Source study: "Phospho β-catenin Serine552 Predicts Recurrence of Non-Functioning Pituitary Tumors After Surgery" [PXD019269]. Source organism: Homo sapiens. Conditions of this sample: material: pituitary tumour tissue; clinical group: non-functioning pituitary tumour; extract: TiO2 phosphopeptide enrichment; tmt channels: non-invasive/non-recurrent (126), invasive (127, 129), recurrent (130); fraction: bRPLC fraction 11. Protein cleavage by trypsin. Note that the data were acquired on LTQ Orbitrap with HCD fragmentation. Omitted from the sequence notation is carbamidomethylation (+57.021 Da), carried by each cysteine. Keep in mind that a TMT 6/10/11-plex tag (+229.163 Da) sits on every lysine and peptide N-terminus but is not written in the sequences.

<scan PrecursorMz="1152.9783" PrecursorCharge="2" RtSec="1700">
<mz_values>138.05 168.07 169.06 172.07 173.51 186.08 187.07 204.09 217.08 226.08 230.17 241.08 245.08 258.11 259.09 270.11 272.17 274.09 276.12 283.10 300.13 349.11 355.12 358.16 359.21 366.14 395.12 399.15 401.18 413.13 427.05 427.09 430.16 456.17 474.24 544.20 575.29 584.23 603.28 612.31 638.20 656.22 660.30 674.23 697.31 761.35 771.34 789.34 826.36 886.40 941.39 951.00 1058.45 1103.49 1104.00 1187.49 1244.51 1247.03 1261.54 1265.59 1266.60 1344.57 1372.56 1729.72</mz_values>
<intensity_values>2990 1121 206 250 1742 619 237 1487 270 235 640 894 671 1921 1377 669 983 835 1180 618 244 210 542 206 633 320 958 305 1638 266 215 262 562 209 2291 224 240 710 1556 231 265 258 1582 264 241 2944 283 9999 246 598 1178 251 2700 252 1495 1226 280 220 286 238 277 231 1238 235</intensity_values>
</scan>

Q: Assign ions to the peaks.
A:
789.34: b5
761.35: a5
1058.45: b8
474.24: b2
258.11: y2-H2O
660.30: b4
603.28: b3
259.09: y2-NH3
1372.56: b11
1187.49: b9
276.12: y2
584.23: int(PGDEGQ)
245.08: int(DE)
270.11: int(PGD)
230.17: intact tag
359.21: b1
886.40: b6
430.16: y4-NH3
399.15: int(EPGD)
771.34: b5-H2O
1244.51: b10
217.08: int(DE-CO)
674.23: y6-NH3
172.07: int(GN)
300.13: int(GNQ)
575.29: a3
187.07: int(EG)
1729.72: b14
1344.57: a11
456.17: int(PGDEG)
169.06: int(EG-H2O)
358.16: int(LED)

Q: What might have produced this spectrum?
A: {"EDEGEPGDEGQLEDEGNQE": "99%"}

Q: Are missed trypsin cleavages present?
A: No site was missed.

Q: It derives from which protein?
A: Transcription elongation factor A protein-like 5 (TCEAL5, Q5H9L2), residues 55 to 73.

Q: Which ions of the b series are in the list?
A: b1, b2, b3, b4, b5, b6, b8, b9, b10, b11 and b14.